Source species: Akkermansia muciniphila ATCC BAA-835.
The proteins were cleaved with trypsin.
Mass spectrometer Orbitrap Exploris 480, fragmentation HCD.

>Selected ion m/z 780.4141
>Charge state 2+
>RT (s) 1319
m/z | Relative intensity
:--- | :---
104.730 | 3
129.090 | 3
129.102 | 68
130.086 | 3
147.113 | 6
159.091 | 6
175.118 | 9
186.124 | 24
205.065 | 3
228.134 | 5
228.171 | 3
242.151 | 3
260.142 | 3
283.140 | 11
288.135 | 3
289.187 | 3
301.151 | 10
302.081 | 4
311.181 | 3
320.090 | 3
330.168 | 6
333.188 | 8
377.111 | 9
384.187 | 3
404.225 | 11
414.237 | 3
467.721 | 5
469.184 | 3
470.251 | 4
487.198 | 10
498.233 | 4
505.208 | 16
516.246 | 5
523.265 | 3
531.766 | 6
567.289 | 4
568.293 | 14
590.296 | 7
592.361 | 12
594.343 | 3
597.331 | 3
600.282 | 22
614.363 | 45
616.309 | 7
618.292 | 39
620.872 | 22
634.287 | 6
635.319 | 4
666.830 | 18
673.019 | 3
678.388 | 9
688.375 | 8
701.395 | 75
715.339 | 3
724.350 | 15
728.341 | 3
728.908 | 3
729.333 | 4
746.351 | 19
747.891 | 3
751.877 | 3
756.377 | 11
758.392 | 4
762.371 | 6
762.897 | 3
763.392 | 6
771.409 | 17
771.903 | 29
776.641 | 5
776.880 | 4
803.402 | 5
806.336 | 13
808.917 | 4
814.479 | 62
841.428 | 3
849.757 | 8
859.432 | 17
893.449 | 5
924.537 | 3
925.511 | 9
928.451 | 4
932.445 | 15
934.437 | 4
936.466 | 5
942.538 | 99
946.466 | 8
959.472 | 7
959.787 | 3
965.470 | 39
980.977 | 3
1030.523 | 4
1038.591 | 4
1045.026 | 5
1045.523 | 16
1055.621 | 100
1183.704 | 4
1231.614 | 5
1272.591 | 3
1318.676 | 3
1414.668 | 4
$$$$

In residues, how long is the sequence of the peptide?
Residues: 15.

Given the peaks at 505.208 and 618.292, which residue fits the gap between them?
Taking the difference yields 113.084, in agreement with leucine or isoleucine (L/I), residue mass 113.084.

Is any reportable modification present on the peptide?
No, none to report.

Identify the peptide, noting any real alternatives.
CTDGKLQLSPIAGTR
Match probability: 99%
Runners-up: nothing close

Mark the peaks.
y1 = 175.118, int. GK = 186.124, b2 = 205.065, int. LQ = 242.151, int. DGK = 301.151, b3-H2O = 302.081, b3 = 320.090, y3 = 333.188, b4 = 377.111, y4 = 404.225, int. DGKL = 414.237, b5-H2O = 487.198, b5 = 505.208, a6 = 590.296, y11++ = 592.361, y6-NH3 = 597.331, b6-H2O = 600.282, y6 = 614.363, b6 = 618.292, y12++ = 620.872, y13++ = 678.388, y7 = 701.395, b7-H2O = 728.341, y14++ = 728.908, b7 = 746.351, precursor-H2O++ = 771.409, precursor-NH3++ = 771.903, y8 = 814.479, b8-H2O = 841.428, b8 = 859.432, y9-NH3 = 925.511, b9-H2O = 928.451, y9 = 942.538, b9 = 946.466, y10-NH3 = 1038.591, y10 = 1055.621

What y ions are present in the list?
y1, y3, y4, y6, y7, y8, y9, y10, y11, y12, y13 and y14.

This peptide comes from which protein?
Anthranilate synthase (Amuc_1531, B2ULG5), residues 263 to 277.

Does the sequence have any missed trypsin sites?
Missed after K5; count 1.

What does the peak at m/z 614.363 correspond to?
m/z 614.363 is assigned as y6, that is, the last 6 residues (PIAGTR), charge 1+.